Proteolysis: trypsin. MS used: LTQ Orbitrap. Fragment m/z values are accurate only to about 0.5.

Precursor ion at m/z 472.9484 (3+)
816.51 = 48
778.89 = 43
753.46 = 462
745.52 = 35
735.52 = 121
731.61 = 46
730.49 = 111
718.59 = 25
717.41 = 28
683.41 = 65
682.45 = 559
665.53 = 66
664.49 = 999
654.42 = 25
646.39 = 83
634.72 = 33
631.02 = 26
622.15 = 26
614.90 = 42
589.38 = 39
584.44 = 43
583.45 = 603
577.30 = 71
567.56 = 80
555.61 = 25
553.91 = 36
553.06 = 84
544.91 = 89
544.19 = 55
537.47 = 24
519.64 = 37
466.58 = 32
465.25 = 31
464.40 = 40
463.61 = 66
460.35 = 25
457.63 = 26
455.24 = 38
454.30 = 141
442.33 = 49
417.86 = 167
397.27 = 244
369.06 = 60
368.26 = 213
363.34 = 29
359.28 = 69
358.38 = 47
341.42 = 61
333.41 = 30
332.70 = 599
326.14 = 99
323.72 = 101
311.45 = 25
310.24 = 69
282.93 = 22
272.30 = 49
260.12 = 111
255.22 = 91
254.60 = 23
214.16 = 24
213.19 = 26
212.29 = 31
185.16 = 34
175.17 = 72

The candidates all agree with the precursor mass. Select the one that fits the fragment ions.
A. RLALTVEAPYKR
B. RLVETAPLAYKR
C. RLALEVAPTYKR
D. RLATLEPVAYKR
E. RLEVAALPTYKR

Choose C, RLALEVAPTYKR.

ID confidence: 0.99
Explained peaks: y1 at 175.17, y5++ or b6-H2O++ at 332.70, y6++ or b7-H2O++ at 368.26, y7++ at 417.86, b4 at 454.30, b4 M+1 at 455.24, b5 at 583.45, b5 M+1 at 584.44, y11++ at 631.02, y5-H2O at 646.39, y5 at 664.49, y5 M+1 at 665.53, b6 at 682.45, b6 M+1 at 683.41, y6 at 735.52, b7 at 753.46